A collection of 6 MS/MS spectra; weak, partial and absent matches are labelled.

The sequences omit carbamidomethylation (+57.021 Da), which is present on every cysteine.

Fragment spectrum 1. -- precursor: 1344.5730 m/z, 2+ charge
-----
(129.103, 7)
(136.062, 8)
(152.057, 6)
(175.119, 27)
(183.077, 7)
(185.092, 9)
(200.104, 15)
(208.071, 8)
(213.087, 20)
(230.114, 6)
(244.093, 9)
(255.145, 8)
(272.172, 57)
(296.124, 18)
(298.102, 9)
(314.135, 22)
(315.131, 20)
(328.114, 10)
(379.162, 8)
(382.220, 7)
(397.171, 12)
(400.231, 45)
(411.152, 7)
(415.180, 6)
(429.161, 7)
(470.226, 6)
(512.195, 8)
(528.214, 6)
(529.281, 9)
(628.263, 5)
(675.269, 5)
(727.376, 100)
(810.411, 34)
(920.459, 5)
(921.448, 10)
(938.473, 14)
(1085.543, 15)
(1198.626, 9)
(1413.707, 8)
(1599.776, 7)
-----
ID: AQDPDTTMEGESQLFQT[+79.9663]PTEQPR selected as M+2
Assignment confidence: 99%
Molecular formula: C108H169N30O46PS
Theoretical neutral mass: 2685.1266 Da
Explained peaks: 175.119 y1, 183.077 b2-NH3, 185.092 DP-CO internal, 200.104 b2, 213.087 DP internal, 244.093 QD internal, 255.145 y2-NH3, 272.172 y2, 296.124 PDT-H2O internal, 298.102 b3-NH3, 314.135 PDT internal, 315.131 b3, 328.114 DPD internal, 382.220 y3-H2O, 400.231 y3, 429.161 DPDT internal, 529.281 y4, 628.263 b6, 675.269 PDTTME internal, 727.376 y6, 810.411 y7-H3PO4, 938.473 y8-H3PO4, 1085.543 y9-H3PO4, 1198.626 y10-H3PO4, 1413.707 y12-H3PO4, 1599.776 y14-H3PO4

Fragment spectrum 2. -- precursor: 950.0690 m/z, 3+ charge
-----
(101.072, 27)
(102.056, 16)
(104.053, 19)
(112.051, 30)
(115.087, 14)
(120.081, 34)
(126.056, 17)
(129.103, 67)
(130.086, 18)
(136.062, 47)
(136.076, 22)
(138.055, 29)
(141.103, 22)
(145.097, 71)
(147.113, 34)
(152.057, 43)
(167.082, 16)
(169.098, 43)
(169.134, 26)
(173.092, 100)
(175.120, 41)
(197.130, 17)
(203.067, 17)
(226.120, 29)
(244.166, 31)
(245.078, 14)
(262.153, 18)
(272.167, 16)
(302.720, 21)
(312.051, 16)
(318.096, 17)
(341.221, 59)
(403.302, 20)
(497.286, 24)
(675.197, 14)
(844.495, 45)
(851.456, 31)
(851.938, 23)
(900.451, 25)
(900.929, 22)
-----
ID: TAVSEDEDVEMADAS[+79.9663]DEQPQTDKKK selected as M+2
Assignment confidence: 40%
Other contenders: TAVS[+79.9663]EDEDVEMADASDEQPQTDKKK selected as M+2 (prob. 15%); another sequence or form (prob. 45%)
The peaks do not settle the modification site.
Explained peaks (best match): 101.072 immonium Q, 102.056 immonium E, 104.053 immonium M, 129.103 y1-H2O, 130.086 y1-NH3, 145.097 a2, 147.113 y1, 173.092 b2, 244.166 a3, 403.302 y3, 844.495 y7

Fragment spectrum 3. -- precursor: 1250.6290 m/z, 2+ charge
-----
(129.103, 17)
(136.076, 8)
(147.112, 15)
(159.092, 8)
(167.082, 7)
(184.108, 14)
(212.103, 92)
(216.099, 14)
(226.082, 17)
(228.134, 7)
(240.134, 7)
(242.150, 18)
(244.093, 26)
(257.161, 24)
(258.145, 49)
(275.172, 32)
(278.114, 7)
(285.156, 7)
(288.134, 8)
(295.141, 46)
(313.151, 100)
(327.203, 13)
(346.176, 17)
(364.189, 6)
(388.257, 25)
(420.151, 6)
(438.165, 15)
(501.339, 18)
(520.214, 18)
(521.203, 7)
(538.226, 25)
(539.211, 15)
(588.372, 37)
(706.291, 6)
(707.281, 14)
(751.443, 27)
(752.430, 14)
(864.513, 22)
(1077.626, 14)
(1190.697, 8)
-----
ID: ENPNTWGCYSVLNVLYSLIQK selected as M+2
Assignment confidence: 98%
Molecular formula: C113H172N28O34S
Theoretical neutral mass: 2497.2311 Da
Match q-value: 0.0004
Explained peaks: 129.103 y1-H2O, 136.076 immonium Y, 147.112 y1, 159.092 immonium W, 184.108 NP-CO internal, 212.103 NP internal, 216.099 a2, 226.082 b2-H2O, 228.134 LN internal, 242.150 IQ internal, 244.093 b2, 257.161 y2-H2O, 258.145 y2-NH3, 275.172 y2, 288.134 TW internal, 313.151 a3, 327.203 VLN internal, 346.176 LYS-H2O internal, 364.189 LYS internal, 388.257 y3, 438.165 b4-NH3, 501.339 y4, 538.226 b5-H2O, 539.211 b5-NH3, 588.372 y5, 751.443 y6, 864.513 y7, 1077.626 y9, 1190.697 y10

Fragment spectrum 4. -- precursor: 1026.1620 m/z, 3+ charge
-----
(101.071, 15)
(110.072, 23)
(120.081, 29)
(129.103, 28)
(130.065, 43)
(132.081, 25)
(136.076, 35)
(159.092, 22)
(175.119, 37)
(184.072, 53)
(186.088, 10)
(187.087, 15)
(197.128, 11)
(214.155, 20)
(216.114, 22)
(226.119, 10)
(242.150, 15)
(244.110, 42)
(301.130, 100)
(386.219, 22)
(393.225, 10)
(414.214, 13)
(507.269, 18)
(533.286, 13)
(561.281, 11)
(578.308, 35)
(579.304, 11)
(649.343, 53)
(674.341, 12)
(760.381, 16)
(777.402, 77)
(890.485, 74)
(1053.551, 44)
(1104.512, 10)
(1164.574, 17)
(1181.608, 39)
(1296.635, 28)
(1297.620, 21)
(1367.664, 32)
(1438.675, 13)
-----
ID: GWGLFGNKEDKYQNAADQYIQAANAFR selected as M+1
Assignment confidence: 90%
Other contenders: GWGLFGNKEDKYQN[+0.9840]AADQYIQAANAFR (prob. 5%)
Either deamidation, or the instrument picked a heavier isotope.
Molecular formula: C138H199N39O42
Theoretical neutral mass: 3074.4635 Da
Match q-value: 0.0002
Explained peaks (best match): 101.071 immonium Q, 120.081 immonium F, 136.076 immonium Y, 159.092 immonium W, 175.119 y1, 186.088 NA internal, 214.155 IQ-CO internal, 216.114 a2, 242.150 IQ internal, 244.110 b2, 301.130 b3, 386.219 a4, 393.225 y3, 414.214 b4, 507.269 y4, 533.286 a5, 561.281 b5, 578.308 y5, 649.343 y6, 760.381 y7-NH3, 777.402 y7, 890.485 y8, 1053.551 y9, 1104.512 b10, 1164.574 y10-NH3, 1181.608 y10, 1296.635 y11, 1367.664 y12

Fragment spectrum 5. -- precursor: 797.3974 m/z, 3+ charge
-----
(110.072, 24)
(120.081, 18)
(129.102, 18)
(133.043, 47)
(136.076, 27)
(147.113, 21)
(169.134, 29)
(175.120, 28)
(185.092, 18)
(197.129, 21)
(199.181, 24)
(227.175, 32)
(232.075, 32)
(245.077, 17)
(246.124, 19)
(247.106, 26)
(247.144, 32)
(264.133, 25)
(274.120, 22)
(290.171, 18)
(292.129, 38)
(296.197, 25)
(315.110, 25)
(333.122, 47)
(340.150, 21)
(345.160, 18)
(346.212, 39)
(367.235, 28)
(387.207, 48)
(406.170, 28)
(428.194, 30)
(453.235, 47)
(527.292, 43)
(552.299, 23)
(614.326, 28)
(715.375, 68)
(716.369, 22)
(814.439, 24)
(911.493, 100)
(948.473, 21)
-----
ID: QYTTPPHTFTTTTPVTSPAPSR selected as M+2
Assignment confidence: 90%
Molecular formula: C106H162N28O35
Theoretical neutral mass: 2387.1757 Da
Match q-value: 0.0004
Explained peaks: 110.072 immonium H, 120.081 immonium F, 136.076 immonium Y, 175.120 y1, 264.133 a2, 274.120 b2-H2O, 292.129 b2, 527.292 y5, 614.326 y6, 715.375 y7, 814.439 y8, 911.493 y9

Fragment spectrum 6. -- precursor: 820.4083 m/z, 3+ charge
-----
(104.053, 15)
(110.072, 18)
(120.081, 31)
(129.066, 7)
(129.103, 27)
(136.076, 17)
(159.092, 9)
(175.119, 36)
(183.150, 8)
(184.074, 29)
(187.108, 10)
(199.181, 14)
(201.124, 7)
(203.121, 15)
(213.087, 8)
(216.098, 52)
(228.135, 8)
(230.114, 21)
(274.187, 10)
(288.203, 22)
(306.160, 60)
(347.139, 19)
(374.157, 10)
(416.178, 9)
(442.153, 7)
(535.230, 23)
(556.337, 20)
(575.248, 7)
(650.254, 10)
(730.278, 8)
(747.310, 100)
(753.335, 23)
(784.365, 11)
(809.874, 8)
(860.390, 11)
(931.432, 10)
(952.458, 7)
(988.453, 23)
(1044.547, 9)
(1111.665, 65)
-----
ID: TNMLDIDKLLVDVGAIPDNDMR selected as M+1
Assignment confidence: 99%
Molecular formula: C104H176N28O36S2
Theoretical neutral mass: 2457.2243 Da
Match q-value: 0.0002
Explained peaks: 104.053 immonium M, 129.066 GA internal, 175.119 y1, 213.087 PD internal, 216.098 b2, 228.135 VGA internal, 306.160 y2, 347.139 b3, 374.157 y6²⁺, 535.230 y4, 575.248 b5, 650.254 y5, 730.278 y6-NH3, 747.310 y6, 860.390 y7, 931.432 y8, 988.453 y9, 1044.547 b9

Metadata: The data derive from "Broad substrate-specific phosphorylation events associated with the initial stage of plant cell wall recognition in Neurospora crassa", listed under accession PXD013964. The sample was taken from Neurospora crassa. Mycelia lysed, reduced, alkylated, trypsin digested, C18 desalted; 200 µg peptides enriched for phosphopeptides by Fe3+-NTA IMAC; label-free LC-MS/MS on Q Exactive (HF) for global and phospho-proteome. Proteolysis was carried out with trypsin.